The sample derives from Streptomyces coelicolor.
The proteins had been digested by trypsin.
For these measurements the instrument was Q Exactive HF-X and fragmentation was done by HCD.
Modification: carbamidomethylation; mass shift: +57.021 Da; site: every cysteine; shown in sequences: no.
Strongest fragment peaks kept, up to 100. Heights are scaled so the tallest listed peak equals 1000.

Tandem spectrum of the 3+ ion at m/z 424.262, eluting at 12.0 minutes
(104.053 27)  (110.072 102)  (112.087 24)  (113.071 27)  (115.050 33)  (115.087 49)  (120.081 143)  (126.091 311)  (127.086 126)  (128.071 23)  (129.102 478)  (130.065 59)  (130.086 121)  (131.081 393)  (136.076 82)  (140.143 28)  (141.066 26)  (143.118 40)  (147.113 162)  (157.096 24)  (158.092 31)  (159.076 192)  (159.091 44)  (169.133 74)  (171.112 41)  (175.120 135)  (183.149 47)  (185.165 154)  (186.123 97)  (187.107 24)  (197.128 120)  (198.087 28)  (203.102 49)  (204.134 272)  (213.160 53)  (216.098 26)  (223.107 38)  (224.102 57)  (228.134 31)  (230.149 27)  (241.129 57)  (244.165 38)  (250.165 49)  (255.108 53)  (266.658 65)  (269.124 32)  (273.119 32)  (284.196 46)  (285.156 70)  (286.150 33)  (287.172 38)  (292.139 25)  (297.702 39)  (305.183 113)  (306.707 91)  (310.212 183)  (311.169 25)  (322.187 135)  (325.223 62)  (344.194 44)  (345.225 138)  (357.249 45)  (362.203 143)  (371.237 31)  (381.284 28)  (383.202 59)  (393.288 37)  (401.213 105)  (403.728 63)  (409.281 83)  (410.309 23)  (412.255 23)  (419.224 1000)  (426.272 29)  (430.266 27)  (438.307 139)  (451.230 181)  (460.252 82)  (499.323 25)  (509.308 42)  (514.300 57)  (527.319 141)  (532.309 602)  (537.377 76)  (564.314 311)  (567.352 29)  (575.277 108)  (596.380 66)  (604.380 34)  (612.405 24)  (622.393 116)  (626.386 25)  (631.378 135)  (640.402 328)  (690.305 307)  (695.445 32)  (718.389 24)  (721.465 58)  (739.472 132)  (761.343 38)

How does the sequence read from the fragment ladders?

Precursor m/z 424.262 at 3+ works out to 1269.764 Da neutral mass.

y ladder (C-terminus first), start = water + proton (19.018):
y1 147.113: +128.095 = K
y2 204.134: +57.021 = G
y3 305.183: +101.049 = T
y4 362.203: +57.020 = G
y5 419.224: +57.021 = G
y6 532.309: +113.085 = L/I
y7 631.378: +99.069 = V
Delta mass, final y ion to intact peptide (MH+): 639.39 = a stretch of undetermined residues

We read the b series from the N-terminus, starting from a proton (1.007):
b2 203.102: +202.095 = maybe A + M, or T + T; order not shown
b ion 527.319: +324.217 = a stretch of undetermined residues
b ion 640.402: +113.083 = L/I
b ion 739.472: +99.070 = V

Reading, N- to C-terminus: <202.095><324.217>LVLGGTGK (unresolved stretches are given as masses). Leu and Ile weigh the same, so both are written L.

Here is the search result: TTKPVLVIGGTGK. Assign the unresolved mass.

- TT: calculated 202.095, observed 202.095
- KPV: calculated 324.216, observed 324.217
The whole peptide comes to 1269.766 Da, against 1269.764 measured.

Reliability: very high
Fragment ions: 129.10 y1-H2O+, 130.09 y1-NH3+, 147.11 y1+, 157.10 b3-H2O++, 186.12 y2-H2O+, 187.11 y2-NH3+, 198.09 int. GGT-H2O, 203.10 b2+, 204.13 y2+, 216.10 int. GGT, 228.13 int. IGG, 266.66 y6++, 273.12 int. GGTG, 287.17 y3-H2O+, 305.18 y3+, 310.21 int. PVL, 325.22 int. KPV, 344.19 y4-H2O+, 362.20 y4+, 401.21 y5-H2O+, 409.28 int. PVLV, 419.22 y5+, 426.27 int. TKPV, 438.31 int. KPVL, 499.32 a5+, 509.31 b5-H2O+, 514.30 y6-H2O+, 527.32 b5+, 532.31 y6+, 612.41 a6+, 622.39 b6-H2O+, 631.38 y7+, 640.40 b6+, 721.47 b7-H2O+, 739.47 b7+